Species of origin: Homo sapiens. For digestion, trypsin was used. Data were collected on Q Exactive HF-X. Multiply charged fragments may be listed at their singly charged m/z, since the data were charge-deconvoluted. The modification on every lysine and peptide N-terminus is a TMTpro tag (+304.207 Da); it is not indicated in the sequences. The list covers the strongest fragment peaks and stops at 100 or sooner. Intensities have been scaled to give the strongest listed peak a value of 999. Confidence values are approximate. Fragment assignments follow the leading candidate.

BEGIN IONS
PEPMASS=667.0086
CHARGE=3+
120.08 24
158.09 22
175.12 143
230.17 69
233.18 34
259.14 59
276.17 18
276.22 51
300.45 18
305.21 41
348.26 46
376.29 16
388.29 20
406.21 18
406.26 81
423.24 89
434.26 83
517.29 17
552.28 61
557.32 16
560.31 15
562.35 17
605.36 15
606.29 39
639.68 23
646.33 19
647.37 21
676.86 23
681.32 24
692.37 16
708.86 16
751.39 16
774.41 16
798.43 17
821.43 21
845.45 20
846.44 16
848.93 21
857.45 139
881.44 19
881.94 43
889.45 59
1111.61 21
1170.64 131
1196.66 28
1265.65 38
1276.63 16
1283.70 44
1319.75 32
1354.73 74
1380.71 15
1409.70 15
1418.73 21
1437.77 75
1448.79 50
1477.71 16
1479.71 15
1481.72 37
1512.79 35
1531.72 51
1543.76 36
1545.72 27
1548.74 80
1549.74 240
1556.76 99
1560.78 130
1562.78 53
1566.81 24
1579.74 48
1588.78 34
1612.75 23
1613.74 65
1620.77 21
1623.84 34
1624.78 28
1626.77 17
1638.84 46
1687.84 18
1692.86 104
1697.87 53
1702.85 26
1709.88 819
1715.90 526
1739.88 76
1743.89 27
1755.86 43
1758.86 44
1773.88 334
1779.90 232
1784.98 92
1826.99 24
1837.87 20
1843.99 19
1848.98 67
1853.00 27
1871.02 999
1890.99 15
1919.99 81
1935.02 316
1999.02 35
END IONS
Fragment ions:
- y1, 175.12
- y2, 276.17
- y3, 423.24
- y4, 552.28
- y5, 681.32
- y6^2, 557.32
- y9, 1418.73
- b1, 434.26
- y1-NH3, 158.09
- y2-NH3, 259.14
- y3-NH3, 406.21
- y7-CH4SO, 1196.66
- y8-CH4SO, 1283.70
- y9-CH4SO, 1354.73
- y10-NH3, 1548.74
- b2-CH4SO, 517.29
- b8-CH4SO, 1512.79
- a1, 406.26
- parent, 1999.02
- imm F, 120.08
- whole tag, 305.21
Peptide candidates: {"EM(+15.99)ASM(+15.99)KEEFTR": 0.90}
PTMs: oxidation on M2 and oxidation on M5
Molecular formula: C72[13C]14H141N17[15N]4O28S2
Theoretical neutral mass: 1998.0047 Da
Precursor mass error: -0.4 ppm
Bond coverage: 8 of 10
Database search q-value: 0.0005
Protein match: Myosin-7 (MYH7, P12883)
Neutral mass: 1998.004 Da
Stretches of unproven order: A3-M5